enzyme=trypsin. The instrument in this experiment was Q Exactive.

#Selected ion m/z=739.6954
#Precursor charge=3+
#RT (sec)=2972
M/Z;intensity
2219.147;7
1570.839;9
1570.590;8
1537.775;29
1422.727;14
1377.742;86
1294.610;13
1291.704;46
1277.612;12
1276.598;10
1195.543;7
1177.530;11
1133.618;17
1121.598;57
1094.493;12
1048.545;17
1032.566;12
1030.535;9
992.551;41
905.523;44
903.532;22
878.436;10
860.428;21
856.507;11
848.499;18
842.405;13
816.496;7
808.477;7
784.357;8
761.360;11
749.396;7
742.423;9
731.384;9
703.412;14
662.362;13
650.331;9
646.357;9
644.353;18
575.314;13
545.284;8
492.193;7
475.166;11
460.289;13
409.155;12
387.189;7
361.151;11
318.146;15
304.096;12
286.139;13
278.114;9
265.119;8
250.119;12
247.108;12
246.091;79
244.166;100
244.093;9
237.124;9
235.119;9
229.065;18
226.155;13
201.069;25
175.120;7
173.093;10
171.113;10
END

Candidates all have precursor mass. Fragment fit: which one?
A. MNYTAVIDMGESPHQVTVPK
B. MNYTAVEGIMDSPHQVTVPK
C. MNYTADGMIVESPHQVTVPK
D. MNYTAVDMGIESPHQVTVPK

D, that is, MNYTAVDMGIESPHQVTVPK.

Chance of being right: 0.99
Ions assigned: 171.113 (int AV), 173.093 (int TA), 226.155 (y2-H2O), 229.065 (b2-NH3), 235.119 (int PH), 237.124 (int YT-CO), 244.166 (y2), 246.091 (b2), 247.108 (int YT-H2O), 250.119 (int NY-CO), 265.119 (int YT), 278.114 (int NY), 286.139 (int AVD), 304.096 (int DMG), 387.189 (int TAVD), 409.155 (b3), 492.193 (b4-H2O), 646.357 (y12^2), 662.362 (int PHQVTV), 808.477 (y7), 905.523 (y8), 992.551 (y9), 1121.598 (y10), 1291.704 (y12), 1537.775 (y14)
Likely co-fragmented peptide: NENKNELPFTESLKDTIAR, charge 3, m/z 740.38; its peaks: 175.120 (y1), 244.093 (b2), 460.289 (y4), 575.314 (y5), 703.412 (y6), 816.496 (y7), 842.405 (b7), 903.532 (y8), 1032.566 (y9), 1133.618 (y10), 1377.742 (y12)